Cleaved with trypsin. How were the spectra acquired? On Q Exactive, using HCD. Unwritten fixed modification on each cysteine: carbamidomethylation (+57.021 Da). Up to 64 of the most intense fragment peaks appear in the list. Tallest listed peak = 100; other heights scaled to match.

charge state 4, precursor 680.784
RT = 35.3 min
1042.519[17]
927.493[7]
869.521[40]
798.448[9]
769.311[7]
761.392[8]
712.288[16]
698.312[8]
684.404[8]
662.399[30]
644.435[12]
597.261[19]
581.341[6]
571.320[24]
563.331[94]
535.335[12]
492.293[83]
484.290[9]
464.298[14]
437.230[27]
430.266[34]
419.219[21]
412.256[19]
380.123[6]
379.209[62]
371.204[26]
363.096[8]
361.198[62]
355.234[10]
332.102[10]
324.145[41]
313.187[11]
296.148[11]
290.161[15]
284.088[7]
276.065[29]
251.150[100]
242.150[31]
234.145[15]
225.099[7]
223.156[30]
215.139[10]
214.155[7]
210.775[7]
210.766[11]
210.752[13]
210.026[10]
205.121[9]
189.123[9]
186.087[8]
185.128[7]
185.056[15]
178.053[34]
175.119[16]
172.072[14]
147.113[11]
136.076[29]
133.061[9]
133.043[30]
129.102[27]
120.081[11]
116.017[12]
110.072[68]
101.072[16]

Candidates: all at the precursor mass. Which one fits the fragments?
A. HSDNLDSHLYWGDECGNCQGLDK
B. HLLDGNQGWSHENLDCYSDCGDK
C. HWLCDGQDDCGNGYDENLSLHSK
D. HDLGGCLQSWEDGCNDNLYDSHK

Answer: C (HWLCDGQDDCGNGYDENLSLHSK). How many b and y ions match? 3 for A, 2 for B, 14 for C and 2 for D.

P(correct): 99%
Peak labels: y1 +K (147.11), y2 +S (234.15), y3 +H (371.20), y4 +L (484.29), y5 +S (571.32), y6 +L (684.40), y7 +N (798.45), y8 +E (927.49), y9 +D (1042.52), b2 +HW (324.15), b3 +L (437.23), b4 +C (597.26), b5 +D (712.29), b6 +G (769.31), y1-H2O (129.10), b3-H2O (419.22), a2 (296.15), int(CGN) (332.10), imm(Q) (101.07), imm(H) (110.07), imm(C(cam)) (133.04), imm(Y) (136.08)